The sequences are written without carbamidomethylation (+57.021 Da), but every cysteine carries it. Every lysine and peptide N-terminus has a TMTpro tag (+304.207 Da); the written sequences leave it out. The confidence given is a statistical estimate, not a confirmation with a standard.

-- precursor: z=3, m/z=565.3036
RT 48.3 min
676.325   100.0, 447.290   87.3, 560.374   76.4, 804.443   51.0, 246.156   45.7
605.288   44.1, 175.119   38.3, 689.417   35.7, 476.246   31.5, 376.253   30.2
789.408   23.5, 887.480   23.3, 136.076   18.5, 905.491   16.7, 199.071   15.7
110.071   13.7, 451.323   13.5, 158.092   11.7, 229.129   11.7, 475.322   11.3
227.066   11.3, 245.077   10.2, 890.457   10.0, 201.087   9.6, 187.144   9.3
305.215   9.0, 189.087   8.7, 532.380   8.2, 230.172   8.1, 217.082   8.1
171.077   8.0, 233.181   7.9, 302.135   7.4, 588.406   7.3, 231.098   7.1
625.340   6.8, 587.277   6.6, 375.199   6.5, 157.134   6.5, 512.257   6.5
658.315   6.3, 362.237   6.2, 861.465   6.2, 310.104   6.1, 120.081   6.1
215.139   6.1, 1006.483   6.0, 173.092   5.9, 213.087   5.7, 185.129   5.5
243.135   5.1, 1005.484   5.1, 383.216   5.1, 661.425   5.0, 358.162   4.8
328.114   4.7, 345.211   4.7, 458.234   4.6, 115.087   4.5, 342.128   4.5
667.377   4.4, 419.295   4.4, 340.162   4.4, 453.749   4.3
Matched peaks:
175.119 y1+
246.156 y2+
375.199 y3+
476.246 y4+
605.288 y5+
676.325 y6+
789.408 y7+
890.457 y8+
1005.484 y9+
376.253 b1+
447.290 b2+
560.374 b3+
689.417 b4+
804.443 b5+
905.491 b6+
158.092 y1-NH3+
229.129 y2-NH3+
458.234 y4-H2O+
587.277 y5-H2O+
658.315 y6-H2O+
887.480 b6-H2O+
419.295 a2+
532.380 a3+
661.425 a4+
157.134 int(AL-CO)
173.092 int(AE-CO)
185.129 int(AL)
187.144 int(TL-CO)
189.087 int(DT-CO)
199.071 int(DT-H2O)
201.087 int(AE)
213.087 int(ET-H2O)
215.139 int(TL)
217.082 int(DT)
227.066 int(ED-H2O)
231.098 int(ET)
243.135 int(LE)
245.077 int(ED)
302.135 int(AET)
358.162 int(LED)
305.215 whole tag
1006.483 y9+ 13C
Candidates:
  AALEDTLAETEAR - very strong
Mods: only the fixed ones; Error: +2.1 ppm; Share of listed intensity explained: 84%; Taxon: Homo sapiens; Order not shown by the fragments: none

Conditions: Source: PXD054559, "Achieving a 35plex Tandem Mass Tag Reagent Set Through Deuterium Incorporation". Taxonomy: Homo sapiens. Experimental condition: material: cells. Enzymatic digestion was performed using trypsin. Fragmentation was carried out by HCD.